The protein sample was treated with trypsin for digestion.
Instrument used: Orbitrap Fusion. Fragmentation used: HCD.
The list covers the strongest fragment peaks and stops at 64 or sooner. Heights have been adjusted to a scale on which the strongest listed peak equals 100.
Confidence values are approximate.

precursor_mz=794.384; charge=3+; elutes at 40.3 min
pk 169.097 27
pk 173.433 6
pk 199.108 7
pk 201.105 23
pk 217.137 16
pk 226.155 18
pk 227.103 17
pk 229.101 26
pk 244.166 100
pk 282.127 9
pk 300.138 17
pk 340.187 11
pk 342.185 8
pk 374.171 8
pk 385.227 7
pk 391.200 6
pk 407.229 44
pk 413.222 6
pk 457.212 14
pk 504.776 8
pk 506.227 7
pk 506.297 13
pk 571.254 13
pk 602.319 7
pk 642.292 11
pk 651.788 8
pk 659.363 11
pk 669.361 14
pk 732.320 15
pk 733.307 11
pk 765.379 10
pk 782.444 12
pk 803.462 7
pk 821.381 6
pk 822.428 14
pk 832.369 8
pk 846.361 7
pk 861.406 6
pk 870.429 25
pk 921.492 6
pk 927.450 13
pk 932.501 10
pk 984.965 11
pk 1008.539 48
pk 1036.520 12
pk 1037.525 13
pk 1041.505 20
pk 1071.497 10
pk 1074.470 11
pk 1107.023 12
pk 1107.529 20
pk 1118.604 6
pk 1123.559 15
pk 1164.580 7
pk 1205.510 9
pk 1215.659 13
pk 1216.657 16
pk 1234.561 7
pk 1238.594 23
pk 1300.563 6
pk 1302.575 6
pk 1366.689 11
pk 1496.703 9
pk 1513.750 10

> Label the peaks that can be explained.
| m/z | ion |
|---|---|
| 244.17 | y2 +PK |
| 407.23 | y3 +Y |
| 506.30 | y4 +V |
| 669.36 | y5 +Y |
| 782.44 | y6 +L |
| 1008.54 | y8 +PE |
| 504.78 | y8²⁺ |
| 1123.56 | y9 +D |
| 1238.59 | y10 +D |
| 1366.69 | y11 +K |
| 1513.75 | y12 +F |
| 870.43 | y14²⁺ +PE |
| 927.45 | y15²⁺ +N |
| 984.97 | y16²⁺ +D |
| 1041.51 | y17²⁺ +I |
| 1107.02 | y18²⁺ +M |
| 169.10 | b2 +AP |
| 300.14 | b3 +M |
| 413.22 | b4 +I |
| 642.29 | b6 +DN |
| 226.16 | y2-H2O |
| 282.13 | b3-H2O |
| 385.23 | a4 |
| 199.11 | int PE-CO |
| 201.11 | int PM-CO |
| 227.10 | int PE |
| 229.10 | int PM |
| 340.19 | int PEL |
| 342.19 | int PMI |
| 374.17 | int PEF |
| 391.20 | int FKD |
| 457.21 | int PMID |
| 506.23 | int FKDD |
| 571.25 | int PMIDN |
| 602.32 | int PELYV |
| 732.32 | int PEFKDD |
| 765.38 | int PELYVY |
| 1107.53 | y18²⁺ M+1 |

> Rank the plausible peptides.
APMIDNPEFKDDPELYVYPK, probability 0.99

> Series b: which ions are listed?
b2, b3, b4 and b6.

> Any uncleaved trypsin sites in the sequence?
Cleavage did not occur after K10; the total is 1.